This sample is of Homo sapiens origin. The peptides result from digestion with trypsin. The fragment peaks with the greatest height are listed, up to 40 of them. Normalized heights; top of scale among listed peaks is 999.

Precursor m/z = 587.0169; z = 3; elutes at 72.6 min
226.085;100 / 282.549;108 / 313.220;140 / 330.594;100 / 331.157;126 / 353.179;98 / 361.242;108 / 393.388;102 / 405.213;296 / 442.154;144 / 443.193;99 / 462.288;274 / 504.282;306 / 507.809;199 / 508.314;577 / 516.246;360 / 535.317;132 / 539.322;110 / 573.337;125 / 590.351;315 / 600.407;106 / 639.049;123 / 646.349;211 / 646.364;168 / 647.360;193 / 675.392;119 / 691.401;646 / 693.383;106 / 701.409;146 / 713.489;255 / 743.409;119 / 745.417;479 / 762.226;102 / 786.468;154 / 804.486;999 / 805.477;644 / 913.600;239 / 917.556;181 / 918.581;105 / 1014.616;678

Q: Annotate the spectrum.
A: 361.242 y3 +LTK, 462.288 y4 +T, 590.351 y5 +Q, 691.401 y6 +T, 804.486 y7 +L, 917.556 y8 +I, 1014.616 y9 +P, 507.809 y9^2+, 646.349 b6, 745.417 b7 +V, 786.468 y7-H2O, 353.179 b4-NH3, 516.246 b5-NH3, 331.157 int. TQT, 405.213 int. LQY

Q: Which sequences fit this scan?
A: GALQYLVPILTQTLTK (confident)